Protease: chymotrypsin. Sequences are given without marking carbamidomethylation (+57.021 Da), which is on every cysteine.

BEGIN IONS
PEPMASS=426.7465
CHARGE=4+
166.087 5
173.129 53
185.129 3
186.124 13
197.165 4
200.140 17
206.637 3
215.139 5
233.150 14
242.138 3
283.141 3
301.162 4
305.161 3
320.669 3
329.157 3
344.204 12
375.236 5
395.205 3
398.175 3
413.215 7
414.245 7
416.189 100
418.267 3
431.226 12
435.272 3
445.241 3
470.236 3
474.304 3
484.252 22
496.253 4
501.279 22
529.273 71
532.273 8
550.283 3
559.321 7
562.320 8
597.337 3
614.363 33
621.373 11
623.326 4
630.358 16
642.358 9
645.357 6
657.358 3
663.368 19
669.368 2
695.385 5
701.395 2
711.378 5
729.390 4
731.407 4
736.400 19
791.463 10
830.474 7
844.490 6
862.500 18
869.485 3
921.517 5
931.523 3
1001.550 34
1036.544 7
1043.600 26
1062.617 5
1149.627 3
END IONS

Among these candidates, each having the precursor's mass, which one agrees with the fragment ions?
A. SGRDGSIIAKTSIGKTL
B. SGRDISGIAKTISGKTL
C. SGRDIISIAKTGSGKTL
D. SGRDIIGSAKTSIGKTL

Best fit: C
How many b and y ions match? 5 for A, 6 for B, 12 for C and 8 for D.

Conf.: high
Ions assigned: 233.15 [y2]; 418.27 [y4]; 562.32 [y6]; 663.37 [y7]; 791.46 [y8]; 862.50 [y9]; 1062.62 [y11]; 301.16 [b3]; 416.19 [b4]; 529.27 [b5]; 642.36 [b6]; 729.39 [b7]; 215.14 [y2-H2O]; 645.36 [y7-H2O]; 844.49 [y9-H2O]; 398.18 [b4-H2O]; 711.38 [b7-H2O]; 501.28 [a5]; 614.36 [a6]; 701.40 [a7]; 185.13 [internal IA]; 186.12 [internal GK]; 200.14 [internal AK]; 329.16 [internal GRD]